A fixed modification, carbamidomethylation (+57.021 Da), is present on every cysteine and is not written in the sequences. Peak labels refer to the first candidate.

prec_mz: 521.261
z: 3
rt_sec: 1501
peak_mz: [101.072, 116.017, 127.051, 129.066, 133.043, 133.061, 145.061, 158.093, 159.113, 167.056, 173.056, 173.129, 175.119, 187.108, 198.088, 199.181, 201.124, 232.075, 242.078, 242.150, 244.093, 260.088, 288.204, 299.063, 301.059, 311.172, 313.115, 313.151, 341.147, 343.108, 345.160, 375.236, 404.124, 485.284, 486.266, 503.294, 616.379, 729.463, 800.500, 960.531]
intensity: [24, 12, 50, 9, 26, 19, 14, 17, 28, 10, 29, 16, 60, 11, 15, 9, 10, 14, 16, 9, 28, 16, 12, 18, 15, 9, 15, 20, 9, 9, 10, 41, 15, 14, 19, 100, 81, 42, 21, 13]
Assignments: immonium Q = 101.072, immonium C(cam) = 133.043, a2 = 145.061, y1-NH3 = 158.093, int. SV-CO = 159.113, b2 = 173.056, int. SI-CO = 173.129, y1 = 175.119, int. SV = 187.108, int. SI = 201.124, int. CA = 232.075, b3-H2O = 242.078, int. IQ = 242.150, int. DQ = 244.093, b3 = 260.088, y2 = 288.204, b4-H2O = 341.147, int. CAL = 345.160, y3 = 375.236, int. DQC = 404.124, y4-H2O = 485.284, y4-NH3 = 486.266, y4 = 503.294, y5 = 616.379, y6 = 729.463, y7 = 800.500, y8 = 960.531
ID: GDSVDQCALIQSIR (99%)
Calculated monoisotopic mass: 1560.7566 Da | Share of listed intensity explained: 77% | Backbone bonds with an ion: 10 of 13 | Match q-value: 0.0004 | Organism: Mus musculus | Precursor neutral mass: 1560.761 Da | Order not fixed by the main ion series: G1-D2, V4-Q6

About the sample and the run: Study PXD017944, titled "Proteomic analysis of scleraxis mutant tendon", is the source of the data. Sample source (organism): Mus musculus. Sample details: material: plantaris tendon; genotype: scleraxis mutant; treatment: mechanical overload; time: 14 days overload; extract: 4 M guanidine-HCl soluble fraction. Protease for the digest: trypsin. Instrument used: Q Exactive.